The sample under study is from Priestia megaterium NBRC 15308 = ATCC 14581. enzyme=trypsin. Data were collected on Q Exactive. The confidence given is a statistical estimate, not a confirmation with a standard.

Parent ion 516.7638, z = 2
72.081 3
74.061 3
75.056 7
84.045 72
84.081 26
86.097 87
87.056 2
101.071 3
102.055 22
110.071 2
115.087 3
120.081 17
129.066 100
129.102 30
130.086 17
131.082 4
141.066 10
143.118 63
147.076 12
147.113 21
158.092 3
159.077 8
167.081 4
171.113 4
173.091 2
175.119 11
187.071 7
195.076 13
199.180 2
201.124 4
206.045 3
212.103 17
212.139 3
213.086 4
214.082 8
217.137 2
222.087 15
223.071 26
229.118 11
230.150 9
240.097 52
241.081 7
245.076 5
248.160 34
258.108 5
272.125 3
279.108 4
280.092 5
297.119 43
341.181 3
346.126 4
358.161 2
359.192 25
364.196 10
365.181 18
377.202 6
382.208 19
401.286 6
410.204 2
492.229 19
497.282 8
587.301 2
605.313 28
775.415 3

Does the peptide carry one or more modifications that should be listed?
No modifications to list.

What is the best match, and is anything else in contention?
EQGIIDETK, 99%

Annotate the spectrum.
74.061 [imm T], 84.045 [imm E-H2O], 84.081 [imm K-NH3], 86.097 [imm L/I], 101.071 [imm Q], 102.055 [a1], 129.102 [y1-H2O], 130.086 [y1-NH3], 147.113 [y1], 230.150 [y2-H2O], 240.097 [b2-H2O], 241.081 [b2-NH3], 248.160 [y2], 258.108 [b2], 297.119 [b3-H2O], 346.126 [DET internal], 358.161 [IDE internal], 359.192 [y3-H2O], 377.202 [y3], 410.204 [b4-H2O], 492.229 [y4], 587.301 [y5-H2O], 605.313 [y5], 775.415 [y7]

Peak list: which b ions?
b2.